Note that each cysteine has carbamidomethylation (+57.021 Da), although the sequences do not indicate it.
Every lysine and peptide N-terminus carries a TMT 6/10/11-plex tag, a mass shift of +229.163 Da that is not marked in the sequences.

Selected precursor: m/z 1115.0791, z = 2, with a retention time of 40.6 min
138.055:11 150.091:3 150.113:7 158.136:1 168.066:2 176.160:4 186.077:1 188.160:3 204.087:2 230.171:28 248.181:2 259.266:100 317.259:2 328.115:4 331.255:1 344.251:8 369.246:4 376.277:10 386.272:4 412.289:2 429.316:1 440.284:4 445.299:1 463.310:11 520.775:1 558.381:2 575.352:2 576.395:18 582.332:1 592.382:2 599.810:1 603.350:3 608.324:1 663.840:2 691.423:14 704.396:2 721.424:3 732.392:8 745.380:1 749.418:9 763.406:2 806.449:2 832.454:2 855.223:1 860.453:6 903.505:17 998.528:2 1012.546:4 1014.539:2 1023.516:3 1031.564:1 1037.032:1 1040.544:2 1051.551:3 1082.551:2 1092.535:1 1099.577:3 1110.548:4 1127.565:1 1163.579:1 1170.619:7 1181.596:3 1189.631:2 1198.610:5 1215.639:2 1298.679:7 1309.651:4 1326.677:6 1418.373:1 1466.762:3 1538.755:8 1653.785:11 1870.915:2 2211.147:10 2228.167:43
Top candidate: RAYEQYSAQPDDLSK
Confidence in the match: almost certain, 99%
Modifications: only the fixed ones
Elemental formula: C92[13C]8H155N23[15N]2O32
Monoisotopic mass: 2228.1479 Da
Precursor error: -1.9 ppm
Intensity explained: 48%
Bond coverage: 11 of 14
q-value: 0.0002
Source protein: NAD-dependent malic enzyme 3 (malS, O34389)
Position in protein: 60-74
Protein's organism: Bacillus subtilis
Assignments:
230.171 cleaved tag
328.115 int PDD
376.277 y1
386.272 b1
429.316 a2
440.284 b2-NH3
445.299 y2-H2O
463.310 y2
558.381 y3-H2O
576.395 y3
592.382 a3
599.810 b8++
603.350 b3-NH3
663.840 b9++
691.423 y4
721.424 a4
732.392 b4-NH3
749.418 b4
806.449 y5
860.453 b5-NH3
903.505 y6
1012.546 a6
1014.539 y7-NH3
1023.516 b6-NH3
1031.564 y7
1040.544 b6
1099.577 a7
1110.548 b7-NH3
1127.565 b7
1170.619 a8
1181.596 b8-NH3
1189.631 y9
1198.610 b8
1298.679 a9
1309.651 b9-NH3
1326.677 b9
1538.755 b11
1653.785 b12

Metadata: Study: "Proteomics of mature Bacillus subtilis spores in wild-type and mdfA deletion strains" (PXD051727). Derived from Bacillus subtilis PY79. The sample: strain: PY79; material: mature spores; extract: high pH reversed-phase peptide fraction; fraction: 2. Enzyme used for proteolysis: trypsin. Tandem mass spectra were obtained on Orbitrap Fusion.